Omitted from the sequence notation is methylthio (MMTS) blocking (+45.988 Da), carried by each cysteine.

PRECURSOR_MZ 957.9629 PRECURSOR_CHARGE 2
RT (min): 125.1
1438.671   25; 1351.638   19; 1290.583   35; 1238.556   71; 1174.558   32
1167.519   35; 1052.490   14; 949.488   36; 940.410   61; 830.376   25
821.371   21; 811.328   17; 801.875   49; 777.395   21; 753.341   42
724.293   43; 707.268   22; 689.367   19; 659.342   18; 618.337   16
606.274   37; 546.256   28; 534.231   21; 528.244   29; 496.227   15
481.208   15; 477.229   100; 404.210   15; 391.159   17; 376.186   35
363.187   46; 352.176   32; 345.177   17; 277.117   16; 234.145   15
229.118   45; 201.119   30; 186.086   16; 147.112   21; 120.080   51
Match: DLFTSIADM[+15.9949]QSLVDSEK [probable]
PTMs: oxidation on M9; Precursor mass error: +9.6 ppm; Backbone bonds with an ion: 10 of 16; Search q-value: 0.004; Peptide ends: one end was not made by the enzyme
Matched peaks: 147.11 y1, 363.19 y3, 777.40 y7, 1052.49 y9, 1167.52 y10, 1238.56 y11, 1351.64 y12, 1438.67 y13, 229.12 b2, 376.19 b3, 477.23 b4, 345.18 y3-H2O, 1174.56 y11-CH4SO, 546.26 b5-H2O, 659.34 b6-H2O, 120.08 Imm-F

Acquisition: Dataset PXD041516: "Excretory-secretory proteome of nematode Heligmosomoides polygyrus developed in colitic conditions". Sample: Heligmosomoides polygyrus bakeri. The study compares the excretory-secretory proteins of Heligmosomoides polygyrus bakeri fourth-stage larvae, males and females, that developed in mice with dextran sulphate sodium-induced colitis or in untreated control mice. Larvae were collected six days after infection, cultured by sex, and their secreted proteins identified by LC-MS/MS. The protease used was trypsin. Instrument of acquisition: LTQ Orbitrap Elite.